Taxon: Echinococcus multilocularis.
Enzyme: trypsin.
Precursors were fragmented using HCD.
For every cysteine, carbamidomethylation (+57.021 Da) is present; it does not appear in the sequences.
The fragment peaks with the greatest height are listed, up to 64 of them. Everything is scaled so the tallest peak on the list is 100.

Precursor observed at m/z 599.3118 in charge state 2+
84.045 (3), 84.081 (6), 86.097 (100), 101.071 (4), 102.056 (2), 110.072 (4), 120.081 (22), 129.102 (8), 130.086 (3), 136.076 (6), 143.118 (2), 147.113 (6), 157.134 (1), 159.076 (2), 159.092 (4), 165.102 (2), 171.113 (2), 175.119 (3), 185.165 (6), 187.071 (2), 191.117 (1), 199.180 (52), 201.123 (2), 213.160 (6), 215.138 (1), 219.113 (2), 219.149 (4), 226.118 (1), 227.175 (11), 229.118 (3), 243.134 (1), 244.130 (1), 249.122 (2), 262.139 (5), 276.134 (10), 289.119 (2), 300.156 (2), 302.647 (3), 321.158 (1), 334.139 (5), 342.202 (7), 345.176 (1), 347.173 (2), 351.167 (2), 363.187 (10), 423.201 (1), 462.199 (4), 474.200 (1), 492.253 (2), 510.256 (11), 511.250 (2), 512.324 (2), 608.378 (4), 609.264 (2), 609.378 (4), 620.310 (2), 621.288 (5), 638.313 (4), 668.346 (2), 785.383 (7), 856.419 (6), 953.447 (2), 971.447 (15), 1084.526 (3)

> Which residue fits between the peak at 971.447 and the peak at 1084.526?
With a residue mass of 113.084, leucine or isoleucine (L/I) matches the gap of 113.079.

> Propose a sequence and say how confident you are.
{"LLDAFQFTDK": "99%"}

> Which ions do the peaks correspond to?
ion	m/z
y1	147.11
y2	262.14
y3	363.19
y4	510.26
y5	638.31
y6	785.38
y7	856.42
y8	971.45
y9	1084.53
b2	227.18
b3	342.20
y1-H2O	129.10
y1-NH3	130.09
y2-H2O	244.13
y3-H2O	345.18
y5-NH3	621.29
a2	199.18
internal-DA-CO	159.08
internal-DA	187.07
internal-AF-CO	191.12
internal-LD-CO	201.12
internal-AF	219.11
internal-LD	229.12
internal-FT	249.12
internal-FQ	276.13
internal-LDA	300.16
internal-DAF	334.14
internal-AFQ	347.17
internal-FQF	423.20
internal-DAFQ	462.20
Imm-Q-NH3	84.05
Imm-K-NH3	84.08
Imm-L/I	86.10
Imm-Q	101.07
Imm-F	120.08

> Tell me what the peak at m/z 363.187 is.
m/z 363.187 is due to y3, that is, the last 3 residues (TDK), charge 1+.

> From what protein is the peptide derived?
Thioredoxin peroxidase (EmTRX, Q86M52), residues 155 to 164; number of other genes with the same peptide: 1.

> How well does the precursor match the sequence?
Against the calculated m/z of 599.3111, the error is +1.1 ppm.